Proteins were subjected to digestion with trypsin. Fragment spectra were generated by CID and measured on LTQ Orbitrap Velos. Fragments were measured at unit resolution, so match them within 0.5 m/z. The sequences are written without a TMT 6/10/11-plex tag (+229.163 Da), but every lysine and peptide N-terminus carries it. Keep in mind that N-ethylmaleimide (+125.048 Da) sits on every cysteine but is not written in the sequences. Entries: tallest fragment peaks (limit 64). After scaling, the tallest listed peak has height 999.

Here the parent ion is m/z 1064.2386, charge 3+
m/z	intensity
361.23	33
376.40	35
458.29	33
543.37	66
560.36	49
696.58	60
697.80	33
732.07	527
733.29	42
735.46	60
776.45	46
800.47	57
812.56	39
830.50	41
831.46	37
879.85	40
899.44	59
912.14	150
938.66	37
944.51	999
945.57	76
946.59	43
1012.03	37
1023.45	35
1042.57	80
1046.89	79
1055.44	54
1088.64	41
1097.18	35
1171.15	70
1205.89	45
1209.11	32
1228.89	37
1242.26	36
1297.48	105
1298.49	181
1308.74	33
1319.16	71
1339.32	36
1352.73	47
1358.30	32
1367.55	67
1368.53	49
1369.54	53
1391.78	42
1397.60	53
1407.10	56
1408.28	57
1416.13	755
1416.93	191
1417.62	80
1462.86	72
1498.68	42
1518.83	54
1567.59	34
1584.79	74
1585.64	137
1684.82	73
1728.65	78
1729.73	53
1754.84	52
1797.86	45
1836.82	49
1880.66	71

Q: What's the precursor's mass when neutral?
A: M = (m/z − 1.00728) × 3 = 3189.694 Da.

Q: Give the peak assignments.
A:
* 376.40 = y1
* 735.46 = y4
* 1391.78 = y8
* 696.58 = y8++
* 1462.86 = y9
* 1097.18 = y15++
* 912.14 = y20+++
* 1416.13 = y21++
* 944.51 = y21+++
* 361.23 = b1
* 1728.65 = b13
* 1408.28 = b21++
* 1585.64 = a12
* 732.07 = y15+++ or y9++
* 1729.73 = b13 isotope

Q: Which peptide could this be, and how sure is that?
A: MPPPQAFTCNTADAPSKDIFVK - very strong, 99%

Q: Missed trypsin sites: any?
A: Yes: after K17 (1 in all).

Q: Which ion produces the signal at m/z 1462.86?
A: For m/z 1462.86, the assignment is y9: the last 9 residues (APSKDIFVK), charge 1+.

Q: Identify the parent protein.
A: Mitochondrial Rho GTPase 1 (Rhot1, Q8BG51), residues 564 to 585.